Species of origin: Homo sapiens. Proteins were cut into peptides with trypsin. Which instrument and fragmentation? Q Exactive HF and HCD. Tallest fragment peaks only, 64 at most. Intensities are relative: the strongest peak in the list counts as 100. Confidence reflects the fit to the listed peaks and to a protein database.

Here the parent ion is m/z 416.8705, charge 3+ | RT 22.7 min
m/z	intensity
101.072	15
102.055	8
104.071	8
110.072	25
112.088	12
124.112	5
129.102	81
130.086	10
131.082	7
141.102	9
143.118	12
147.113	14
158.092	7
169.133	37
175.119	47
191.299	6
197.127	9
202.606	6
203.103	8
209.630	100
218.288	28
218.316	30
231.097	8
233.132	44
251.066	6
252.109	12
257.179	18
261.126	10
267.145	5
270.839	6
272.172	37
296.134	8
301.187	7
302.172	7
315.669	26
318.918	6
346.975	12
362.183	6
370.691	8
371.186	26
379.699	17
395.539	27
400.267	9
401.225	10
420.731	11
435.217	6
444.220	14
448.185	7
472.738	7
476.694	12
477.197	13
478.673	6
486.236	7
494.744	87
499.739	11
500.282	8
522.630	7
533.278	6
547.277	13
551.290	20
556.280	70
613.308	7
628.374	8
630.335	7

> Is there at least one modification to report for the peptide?
Yes, the peptide is modified: oxidation on M1.

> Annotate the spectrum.
175.119  y1 +R
209.630  y3++ +SR
533.278  y4 +D
267.145  y4++
630.335  y5 +P
315.669  y5++
379.699  y6++ +Q
444.220  y7++ +E
494.744  y8++ +T
551.290  y9++ +I
261.126  b2 +M[+15.9949]I
158.092  y1-NH3
401.225  y3-NH3
613.308  y5-NH3
370.691  y6-H2O++
371.186  y6-NH3++
435.217  y7-H2O++
486.236  y8-NH3++
197.127  b2-CH4SO
233.132  a2
395.539  prec-CH4SO+++
203.103  int. TE-CO
231.097  int. TE
101.072  imm Q
102.055  imm E
112.088  imm R-NH3

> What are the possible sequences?
M[+15.9949]ITEQPDSRR - 99%

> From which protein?
Isoform 2 of Nucleolysin TIAR (TIAL1, Q01085-2), residues 40 to 49.

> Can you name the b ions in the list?
b2.

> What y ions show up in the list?
y1, y3, y4, y5, y6, y7, y8 and y9.